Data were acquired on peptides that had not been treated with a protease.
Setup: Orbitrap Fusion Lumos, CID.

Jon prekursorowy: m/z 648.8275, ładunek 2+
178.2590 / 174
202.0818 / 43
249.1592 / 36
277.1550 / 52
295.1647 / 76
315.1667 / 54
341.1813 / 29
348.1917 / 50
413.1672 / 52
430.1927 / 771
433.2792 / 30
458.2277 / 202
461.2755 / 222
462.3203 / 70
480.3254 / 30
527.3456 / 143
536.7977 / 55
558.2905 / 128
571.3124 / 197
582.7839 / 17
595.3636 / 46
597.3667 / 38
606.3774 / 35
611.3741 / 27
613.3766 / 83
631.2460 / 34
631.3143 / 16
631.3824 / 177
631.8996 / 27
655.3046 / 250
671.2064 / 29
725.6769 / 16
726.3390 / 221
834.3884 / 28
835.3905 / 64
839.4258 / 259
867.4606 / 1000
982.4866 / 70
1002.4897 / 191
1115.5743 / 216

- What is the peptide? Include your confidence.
  - SNLDPGAALYLY - confident

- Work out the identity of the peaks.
  b2 (202.0818), y2-H2O (277.1550), y2 (295.1647), b3 (315.1667), int. ALY (348.1917), b4-NH3 (413.1672), b4 (430.1927), y3 (458.2277), int. ALYL (461.2755), y4 (571.3124), b7 (655.3046), b8 (726.3390), b9 (839.4258), y8 (867.4606), y9 (982.4866), b10 (1002.4897), b11 (1115.5743)

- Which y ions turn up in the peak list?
  y2, y3, y4, y8 and y9.

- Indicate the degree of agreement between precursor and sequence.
  From the calculated m/z, 648.8272, an error of +0.5 ppm follows.

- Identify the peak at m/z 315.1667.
  Identity of m/z 315.1667: b3 - the first 3 residues (SNL), charge 1+.

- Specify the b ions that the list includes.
  b2, b3, b4, b7, b8, b9, b10 and b11.